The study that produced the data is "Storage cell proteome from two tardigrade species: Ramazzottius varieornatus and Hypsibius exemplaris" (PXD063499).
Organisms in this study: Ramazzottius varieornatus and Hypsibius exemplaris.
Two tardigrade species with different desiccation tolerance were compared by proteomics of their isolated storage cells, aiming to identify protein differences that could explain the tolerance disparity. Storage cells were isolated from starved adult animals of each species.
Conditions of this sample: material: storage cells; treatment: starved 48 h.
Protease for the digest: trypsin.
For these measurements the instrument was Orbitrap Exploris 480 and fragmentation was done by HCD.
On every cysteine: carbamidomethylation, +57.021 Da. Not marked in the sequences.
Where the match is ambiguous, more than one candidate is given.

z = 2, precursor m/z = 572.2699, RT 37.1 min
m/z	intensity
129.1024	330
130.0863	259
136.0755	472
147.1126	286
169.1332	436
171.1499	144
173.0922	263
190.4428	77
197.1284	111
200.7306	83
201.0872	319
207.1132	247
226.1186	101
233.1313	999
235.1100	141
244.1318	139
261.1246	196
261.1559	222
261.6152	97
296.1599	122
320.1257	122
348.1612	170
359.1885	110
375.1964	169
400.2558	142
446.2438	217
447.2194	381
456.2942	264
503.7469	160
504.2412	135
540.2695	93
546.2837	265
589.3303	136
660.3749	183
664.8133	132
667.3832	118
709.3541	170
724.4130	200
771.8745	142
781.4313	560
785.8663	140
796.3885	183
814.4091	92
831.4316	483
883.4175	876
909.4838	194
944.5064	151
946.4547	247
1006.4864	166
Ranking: {"M(ox)ISSYVGENK": "99%"}
Formula: C48H78N12O18S; Calculated monoisotopic mass: 1142.5278 Da; Explained intensity: 45%; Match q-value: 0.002; Neutral mass: 1142.525 Da
What each peak is: 147.1126 -> y1+; 261.1559 -> y2+; 447.2194 -> y4+; 546.2837 -> y5+; 709.3541 -> y6+; 796.3885 -> y7+; 883.4175 -> y8+; 261.1246 -> b2+; 348.1612 -> b3+; 129.1024 -> y1-H2O+; 130.0863 -> y1-NH3+; 244.1318 -> y2-NH3+; 197.1284 -> b2-CH4SO+; 233.1313 -> a2+; 540.2695 -> p-CH4SO++; 136.0755 -> immonium Y